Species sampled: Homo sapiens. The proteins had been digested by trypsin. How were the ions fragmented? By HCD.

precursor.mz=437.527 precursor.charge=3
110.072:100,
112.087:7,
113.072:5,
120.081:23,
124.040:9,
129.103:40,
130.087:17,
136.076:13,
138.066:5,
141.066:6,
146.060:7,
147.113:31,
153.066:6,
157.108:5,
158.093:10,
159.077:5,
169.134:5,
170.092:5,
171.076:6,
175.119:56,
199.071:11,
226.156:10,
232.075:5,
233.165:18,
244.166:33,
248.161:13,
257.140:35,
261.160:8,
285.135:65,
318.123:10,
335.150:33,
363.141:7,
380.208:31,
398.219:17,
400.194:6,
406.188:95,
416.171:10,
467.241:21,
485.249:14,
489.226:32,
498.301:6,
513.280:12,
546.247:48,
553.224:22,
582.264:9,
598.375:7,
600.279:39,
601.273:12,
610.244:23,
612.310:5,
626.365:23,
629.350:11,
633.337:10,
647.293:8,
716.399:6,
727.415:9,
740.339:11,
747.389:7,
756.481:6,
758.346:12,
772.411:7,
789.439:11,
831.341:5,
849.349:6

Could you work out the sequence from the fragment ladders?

A precursor at m/z 437.527 with charge 3+ means a neutral mass of 1309.559 Da.

Reading the y ions from the C-terminus, with water plus a proton (19.018) as the start:
y1 175.119: +156.101 = R
y2 335.150: +160.031 = C(+57.02)
y3 406.188: +71.038 = A
y4 553.224: +147.036 = M(+15.99)
y5 610.244: +57.020 = G
Spacing between the final y ion and MH+: 700.32 = a gap, left open

b ladder, starting at 1.007 for a proton, read from the N-terminus:
b2 285.135: +284.128 = tentatively F + H, order unknown
b3 398.219: +113.084 = L/I
b4 485.249: +87.030 = S
b5 600.279: +115.030 = D
b7 758.346: +158.067 = tentatively A + S, or G + T, order unknown

Joining the ladders at b 600.279 and y 610.244: 101.05 = T

Partial sequence: {284.128}LSDTGM[+15.9949]AC[+57.0215]R. L = Leu or Ile.

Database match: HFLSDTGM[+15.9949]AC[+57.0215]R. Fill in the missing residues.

284.128 = HF (calculated 284.127)
Peptide mass: 1309.554 Da (calculated).

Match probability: 99%
Identified fragments:
- imm(H), 110.072
- y3, 406.188
- b2, 285.135
- y1, 175.119
- y5-CH4SO, 546.247
- b5, 600.279
- a2, 257.140
- y2, 335.150
- y4-CH4SO, 489.226
- b3-H2O, 380.208
- y5, 610.244
- imm(F), 120.081
- y4, 553.224
- b4-H2O, 467.241
- int FL-CO, 233.165
- b3, 398.219
- b4, 485.249
- b7, 758.346
- b7-H2O, 740.339
- y1-NH3, 158.093
- y2-NH3, 318.123
- b5-H2O, 582.264
- y6-CH4SO, 647.293
- int FL, 261.160
- imm(R-NH3), 112.087
- y8-CH4SO, 849.349
- int TG-H2O, 141.066
- y1-H2O, 157.108
- int TG, 159.077
- int AC[+57.0215], 232.075